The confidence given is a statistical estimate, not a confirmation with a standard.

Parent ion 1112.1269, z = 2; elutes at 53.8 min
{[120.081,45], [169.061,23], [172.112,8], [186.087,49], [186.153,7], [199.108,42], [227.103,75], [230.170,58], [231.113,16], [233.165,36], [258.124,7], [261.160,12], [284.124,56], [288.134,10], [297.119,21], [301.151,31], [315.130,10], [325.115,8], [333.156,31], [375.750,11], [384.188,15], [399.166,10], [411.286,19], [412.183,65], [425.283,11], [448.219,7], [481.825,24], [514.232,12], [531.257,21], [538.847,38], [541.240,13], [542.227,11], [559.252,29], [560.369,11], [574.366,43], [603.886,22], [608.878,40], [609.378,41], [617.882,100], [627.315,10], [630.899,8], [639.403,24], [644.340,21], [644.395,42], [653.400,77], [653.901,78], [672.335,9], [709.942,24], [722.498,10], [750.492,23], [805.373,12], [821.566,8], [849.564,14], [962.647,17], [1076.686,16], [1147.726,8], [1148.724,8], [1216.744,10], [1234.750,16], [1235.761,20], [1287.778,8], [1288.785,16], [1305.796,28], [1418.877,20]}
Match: [TMT6plex]-YK[TMT6plex]VLNASAIPEGQFID
Confidence: confident
Also possible: none close
Modified residues: a TMT 6/10/11-plex tag on the N-terminus and a TMT 6/10/11-plex tag on K2 | Precursor error: +1.8 ppm | Intensity explained: 47% | Bonds covered: 8 of 15 | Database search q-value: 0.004 | Measured neutral mass: 2222.239 Da | Cleavage: one end was not made by the enzyme
Marked peaks: 120.081: imm F, 230.170: intact tag, 284.124: internal PEG, 297.119: internal EGQ-H2O, 315.130: internal EGQ, 333.156: internal GQF, 412.183: internal PEGQ, 559.252: internal PEGQF, 644.395: b8-H2O++, 653.400: b8++, 653.901: b8++ iso1, 672.335: internal PEGQFI, 709.942: b9++, 722.498: a2, 750.492: b2, 805.373: y7, 821.566: a3, 849.564: b3, 962.647: b4, 1076.686: b5, 1147.726: b6, 1148.724: b6 iso1, 1216.744: b7-H2O, 1234.750: b7, 1235.761: b7 iso1, 1287.778: b8-H2O, 1305.796: b8, 1418.877: b9

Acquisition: The specimen is from Mus musculus. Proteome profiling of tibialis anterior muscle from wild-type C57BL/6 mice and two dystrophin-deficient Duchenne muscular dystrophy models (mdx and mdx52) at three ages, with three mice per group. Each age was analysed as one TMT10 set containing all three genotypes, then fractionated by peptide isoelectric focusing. Sample details: strain: C57BL/6 background; material: tibialis anterior muscle; health: mixed: healthy and Duchenne muscular dystrophy models; time: 16 weeks of age; multiplexed genotypes: wild type, mdx, mdx52 (3 mice each); fraction: IEF fraction 66. Proteins were cut into peptides with trypsin. The measurements used Q Exactive as the mass spectrometer and HCD for fragmentation.